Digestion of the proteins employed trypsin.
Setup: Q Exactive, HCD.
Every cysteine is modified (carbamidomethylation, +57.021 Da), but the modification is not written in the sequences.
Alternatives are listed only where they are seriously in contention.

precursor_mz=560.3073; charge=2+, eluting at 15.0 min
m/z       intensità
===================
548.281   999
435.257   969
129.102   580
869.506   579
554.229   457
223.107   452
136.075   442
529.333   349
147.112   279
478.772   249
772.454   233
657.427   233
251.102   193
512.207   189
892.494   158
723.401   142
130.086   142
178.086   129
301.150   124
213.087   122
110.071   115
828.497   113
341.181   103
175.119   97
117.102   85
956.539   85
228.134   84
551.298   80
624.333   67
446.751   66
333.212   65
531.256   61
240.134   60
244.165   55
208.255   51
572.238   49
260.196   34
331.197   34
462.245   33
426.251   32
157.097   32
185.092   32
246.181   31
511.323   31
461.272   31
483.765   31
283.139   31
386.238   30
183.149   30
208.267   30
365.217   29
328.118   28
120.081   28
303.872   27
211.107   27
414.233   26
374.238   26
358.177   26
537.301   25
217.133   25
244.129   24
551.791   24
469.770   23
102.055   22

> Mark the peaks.
147.112 -> y1; 246.181 -> y2; 333.212 -> y3; 529.333 -> y5; 657.427 -> y6; 772.454 -> y7; 869.506 -> y8; 435.257 -> y8^2; 956.539 -> y9; 478.772 -> y9^2; 251.102 -> b2; 129.102 -> y1-H2O; 130.086 -> y1-NH3; 511.323 -> y5-H2O; 426.251 -> y8-H2O^2; 469.770 -> y9-H2O^2; 223.107 -> a2; 551.298 -> parent-H2O^2; 551.791 -> parent-NH3^2; 157.097 -> internal SP-CO; 185.092 -> internal SP; 213.087 -> internal PD; 244.129 -> internal DK; 341.181 -> internal PDK; 537.301 -> internal PDKPV; 624.333 -> internal PDKPVS; 136.075 -> Y immonium

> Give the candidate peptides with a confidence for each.
YSPDKPVSVK (0.99)

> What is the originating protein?
Sodium bicarbonate cotransporter 3 (SLC4A7, Q9Y6M7), residues 1187 to 1196.

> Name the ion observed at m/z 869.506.
At m/z 869.506 the ion is y8, which denotes the last 8 residues (PDKPVSVK), charge 1+.

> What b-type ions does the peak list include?
b2.